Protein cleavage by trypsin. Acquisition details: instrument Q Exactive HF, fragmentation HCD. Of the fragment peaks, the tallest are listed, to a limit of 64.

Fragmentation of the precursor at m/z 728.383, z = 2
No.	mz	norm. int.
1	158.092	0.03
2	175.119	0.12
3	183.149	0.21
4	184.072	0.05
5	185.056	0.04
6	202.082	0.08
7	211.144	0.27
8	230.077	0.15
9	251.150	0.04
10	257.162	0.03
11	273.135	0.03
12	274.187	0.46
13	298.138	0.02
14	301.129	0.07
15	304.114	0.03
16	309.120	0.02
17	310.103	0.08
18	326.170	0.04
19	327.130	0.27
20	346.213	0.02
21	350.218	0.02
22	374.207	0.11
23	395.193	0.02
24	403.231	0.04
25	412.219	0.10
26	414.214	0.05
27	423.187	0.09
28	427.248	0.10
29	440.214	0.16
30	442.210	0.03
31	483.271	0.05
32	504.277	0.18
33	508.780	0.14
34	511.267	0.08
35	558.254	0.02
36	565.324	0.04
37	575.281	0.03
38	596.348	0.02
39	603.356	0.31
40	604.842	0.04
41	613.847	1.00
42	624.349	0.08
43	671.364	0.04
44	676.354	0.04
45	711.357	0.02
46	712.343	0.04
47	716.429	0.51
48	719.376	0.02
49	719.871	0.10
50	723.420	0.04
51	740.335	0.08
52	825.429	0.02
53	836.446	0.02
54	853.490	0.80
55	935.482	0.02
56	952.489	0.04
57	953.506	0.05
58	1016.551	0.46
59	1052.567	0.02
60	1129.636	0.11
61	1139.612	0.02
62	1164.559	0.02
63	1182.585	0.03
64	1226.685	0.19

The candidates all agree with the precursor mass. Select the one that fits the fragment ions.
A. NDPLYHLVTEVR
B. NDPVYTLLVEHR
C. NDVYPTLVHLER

Choice A (NDPLYHLVTEVR). Looking at matched b and y ions, we get 20 for A, 8 for B and 5 for C.

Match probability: 0.99
Assignments: 175.119: y1, 274.187: y2, 403.231: y3, 504.277: y4, 716.429: y6, 853.490: y7, 427.248: y7 2+, 1016.551: y8, 508.780: y8 2+, 1129.636: y9, 565.324: y9 2+, 1226.685: y10, 613.847: y10 2+, 671.364: y11 2+, 230.077: b2, 327.130: b3, 440.214: b4, 740.335: b6, 952.489: b8, 1182.585: b10, 158.092: y1-NH3, 257.162: y2-NH3, 604.842: y10-H2O 2+, 309.120: b3-H2O, 310.103: b3-NH3, 423.187: b4-NH3, 1164.559: b10-H2O, 202.082: a2, 412.219: a4, 712.343: a6, 719.376: parent-H2O 2+, 719.871: parent-NH3 2+, 183.149: int. PL-CO, 211.144: int. PL, 251.150: int. HL, 273.135: int. YH-CO, 301.129: int. YH, 326.170: int. DPL, 350.218: int. HLV, 374.207: int. PLY, 414.214: int. LYH, 511.267: int. PLYH, 624.349: int. PLYHL, 723.420: int. PLYHLV